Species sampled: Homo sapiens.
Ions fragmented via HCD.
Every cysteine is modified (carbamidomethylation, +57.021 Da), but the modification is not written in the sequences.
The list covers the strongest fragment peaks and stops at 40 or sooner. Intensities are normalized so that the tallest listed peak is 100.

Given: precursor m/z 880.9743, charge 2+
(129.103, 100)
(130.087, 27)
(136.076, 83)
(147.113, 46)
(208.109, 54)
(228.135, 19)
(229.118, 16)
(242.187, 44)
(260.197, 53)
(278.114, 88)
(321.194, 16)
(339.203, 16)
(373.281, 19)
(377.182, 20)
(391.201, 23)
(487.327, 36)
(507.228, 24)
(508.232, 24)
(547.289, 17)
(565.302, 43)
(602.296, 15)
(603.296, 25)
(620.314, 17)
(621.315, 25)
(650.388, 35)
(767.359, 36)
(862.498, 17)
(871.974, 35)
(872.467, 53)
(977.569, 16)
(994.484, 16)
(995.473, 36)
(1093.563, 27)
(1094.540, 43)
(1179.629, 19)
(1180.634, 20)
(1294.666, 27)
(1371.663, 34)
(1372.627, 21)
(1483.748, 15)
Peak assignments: {"147.113": "y(1) +K", "260.197": "y(2) +I", "373.281": "y(3) +I", "487.327": "y(4) +N", "650.388": "y(5) +Y", "977.569": "y(8) +VEV", "1179.629": "y(10) +SD", "1294.666": "y(11) +D", "339.203": "b(3) +QPL", "129.103": "y(1)-H2O", "130.087": "y(1)-NH3", "242.187": "y(2)-H2O", "208.109": "b(2)-H2O", "321.194": "b(3)-H2O", "565.302": "b(5)-NH3", "767.359": "b(7)-NH3", "994.484": "b(9)-H2O", "995.473": "b(9)-NH3", "1093.563": "b(10)-H2O", "1094.540": "b(10)-NH3", "1483.748": "b(13)-H2O", "871.974": "precursor-H2O^2", "872.467": "precursor-NH3^2", "228.135": "internal NI", "229.118": "internal VE", "278.114": "internal YN", "377.182": "internal VYN", "391.201": "internal YNI", "136.076": "immonium Y", "1180.634": "y(10) 13C"}
Sequences that fit:
1. QPLKDSDVEVYNIIK	secure, 99%
Elemental formula: C79H129N19O26 | Intensity explained: 83% | Protein: Serine hydroxymethyltransferase, cytosolic (SHMT1, P34896) | Protein positions: 24-38 | Taxon: Homo sapiens | Measured neutral mass: 1759.934 Da